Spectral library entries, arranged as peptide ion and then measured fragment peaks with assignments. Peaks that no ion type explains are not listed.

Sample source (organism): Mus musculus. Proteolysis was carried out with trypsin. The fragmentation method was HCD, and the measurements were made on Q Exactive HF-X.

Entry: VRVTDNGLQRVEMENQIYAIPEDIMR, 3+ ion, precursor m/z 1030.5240
[
[229.117, 43] [int(VE)]
[239.150, 117] [b2-NH3]
[256.175, 75] [b2]
[342.128, 91] [int(PED)]
[355.241, 31] [b3]
[380.685, 30] [y6++]
[419.243, 667] [y3]
[455.213, 41] [int(IPED)]
[534.272, 173] [y4]
[570.317, 55] [b10++]
[571.319, 999] [b5]
[684.375, 160] [b12++]
[685.362, 68] [b6]
[743.341, 119] [y6-NH3]
[760.364, 403] [y6]
[814.418, 171] [b14++]
[873.437, 85] [y7]
[926.945, 104] [b16-NH3++]
[935.461, 129] [b16++]
[944.487, 166] [y8]
[1107.548, 327] [y9]
[1109.551, 219] [y18-NH3++]
[1165.595, 305] [b20++]
[1260.125, 775] [y21++]
[1336.161, 546] [b23++]
[1417.703, 113] [y24++]
[1462.737, 118] [y12]
[1722.788, 91] [y14]
]
Match probability: 99%